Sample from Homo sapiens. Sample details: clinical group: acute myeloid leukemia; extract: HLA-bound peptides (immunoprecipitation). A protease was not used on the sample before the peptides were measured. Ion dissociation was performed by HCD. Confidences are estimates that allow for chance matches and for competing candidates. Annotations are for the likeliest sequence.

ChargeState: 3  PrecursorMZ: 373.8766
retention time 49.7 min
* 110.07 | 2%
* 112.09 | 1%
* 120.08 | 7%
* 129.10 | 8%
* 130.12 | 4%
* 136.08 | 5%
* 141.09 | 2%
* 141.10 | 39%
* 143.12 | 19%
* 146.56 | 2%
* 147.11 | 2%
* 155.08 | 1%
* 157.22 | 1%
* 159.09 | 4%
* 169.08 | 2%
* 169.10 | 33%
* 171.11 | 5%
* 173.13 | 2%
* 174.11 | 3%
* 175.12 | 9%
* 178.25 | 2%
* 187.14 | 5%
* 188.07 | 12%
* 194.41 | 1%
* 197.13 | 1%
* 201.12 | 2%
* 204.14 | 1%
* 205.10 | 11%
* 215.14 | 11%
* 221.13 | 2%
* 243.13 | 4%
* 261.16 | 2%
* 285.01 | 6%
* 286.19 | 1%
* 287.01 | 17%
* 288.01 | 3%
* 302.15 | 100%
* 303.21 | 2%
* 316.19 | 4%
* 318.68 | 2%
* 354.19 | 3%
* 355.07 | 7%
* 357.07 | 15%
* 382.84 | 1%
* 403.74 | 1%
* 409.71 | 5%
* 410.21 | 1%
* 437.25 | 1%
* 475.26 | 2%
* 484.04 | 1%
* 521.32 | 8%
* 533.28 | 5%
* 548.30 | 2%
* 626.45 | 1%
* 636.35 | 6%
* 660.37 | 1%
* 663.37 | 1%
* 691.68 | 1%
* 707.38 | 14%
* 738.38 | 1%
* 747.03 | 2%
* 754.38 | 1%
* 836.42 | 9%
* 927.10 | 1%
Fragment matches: 175.12: y1 +R, 303.21: y2 +K, 521.32: y4 +FA, 261.16: y4++, 636.35: y5 +D, 318.68: y5++, 707.38: y6 +A, 354.19: y6++, 836.42: y7 +E, 475.26: y8++ +L, 171.11: b2 +AV, 286.19: y2-NH3, 409.71: y7-H2O++, 410.21: y7-NH3++, 143.12: a2, 112.09: immonium R-NH3, 120.08: immonium F
Possible sequences:
#1 AVLEADFAKR (confidence 99%)
Mods: none; Molecular formula: C50H82N14O15; Precursor error: -0.4 ppm; Explained intensity: 22%; Protein: Proteasome subunit beta type-7 (PSMB7, Q99436); Species: Homo sapiens; Observed mass: 1118.608 Da; Residues the ladder does not order: A1-V2, F7-A8